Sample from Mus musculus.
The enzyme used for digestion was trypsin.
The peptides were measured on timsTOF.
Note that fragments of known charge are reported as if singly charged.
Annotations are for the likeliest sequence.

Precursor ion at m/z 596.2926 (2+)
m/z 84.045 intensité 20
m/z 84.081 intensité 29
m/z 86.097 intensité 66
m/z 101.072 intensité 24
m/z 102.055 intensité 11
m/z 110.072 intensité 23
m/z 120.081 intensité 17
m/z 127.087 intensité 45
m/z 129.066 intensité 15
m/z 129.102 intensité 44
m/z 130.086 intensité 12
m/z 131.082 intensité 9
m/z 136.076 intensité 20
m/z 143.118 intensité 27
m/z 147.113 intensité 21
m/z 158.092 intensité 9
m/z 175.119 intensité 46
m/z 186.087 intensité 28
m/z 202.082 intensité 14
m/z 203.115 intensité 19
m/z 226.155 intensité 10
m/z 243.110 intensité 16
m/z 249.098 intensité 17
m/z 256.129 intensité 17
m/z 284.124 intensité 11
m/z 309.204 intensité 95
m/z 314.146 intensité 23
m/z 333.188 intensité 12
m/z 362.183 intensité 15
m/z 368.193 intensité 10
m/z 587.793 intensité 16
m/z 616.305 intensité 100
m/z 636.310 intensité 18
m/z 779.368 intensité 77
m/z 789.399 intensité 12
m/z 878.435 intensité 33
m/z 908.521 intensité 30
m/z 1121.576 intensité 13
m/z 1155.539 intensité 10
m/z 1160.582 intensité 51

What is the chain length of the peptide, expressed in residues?
Number of residues: 12.

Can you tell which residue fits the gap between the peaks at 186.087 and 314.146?
Observed difference: 128.059. Matching residue: glutamine (Q). Residue mass: 128.059.

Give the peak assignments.
175.119 (y1+ +R); 333.188 (y3+ +AS); 616.305 (y6+ +PGE); 779.368 (y7+ +Y); 878.435 (y8+ +V); 129.066 (b2+ +AG); 186.087 (b3+ +G); 314.146 (b4+ +Q); 101.072 (a2+); 158.092 (a3+); 243.110 (internal GGQ); 284.124 (internal PGE); 84.045 (imm. E-H2O); 102.055 (imm. E); 136.076 (imm. Y)

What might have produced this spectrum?
  AGGQVYPGEASR (very high, 99%)

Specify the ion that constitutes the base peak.
m/z 616.305: y6+, the last 6 residues (PGEASR), charge 1+.